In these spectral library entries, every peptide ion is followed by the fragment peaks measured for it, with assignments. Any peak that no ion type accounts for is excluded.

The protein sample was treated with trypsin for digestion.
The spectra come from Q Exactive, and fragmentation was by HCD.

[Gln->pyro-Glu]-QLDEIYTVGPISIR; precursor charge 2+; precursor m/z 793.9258
[136.076,18](Imm-Y)  [173.128,4](int. TV-CO)  [175.119,22](y1+)  [197.128,7](a2+)  [201.123,12](int. TV)
[215.139,7](int. EI-CO)  [225.124,6](b2+)  [229.118,6](int. LD)  [243.133,6](int. EI)  [245.077,49](int. DE)
[288.203,5](y2+)  [312.155,5](a3+)  [340.150,22](b3+)  [358.162,8](int. LDE)  [375.236,9](y3+)
[441.197,8](a4+)  [451.182,7](b4-H2O+)  [469.192,62](b4+)  [554.282,18](a5+)  [564.267,4](b5-H2O+)
[582.276,38](b5+)  [585.373,18](y5+)  [642.393,100](y6+)  [741.463,23](y7+)  [745.334,5](b6+)
[784.925,8](precursor-H2O++)  [785.422,10](precursor-H2O++ 13C)  [828.374,10](b7-H2O+)  [842.509,39](y8+)  [1005.573,59](y9+)
[1118.659,5](y10+)
Conf.: 99%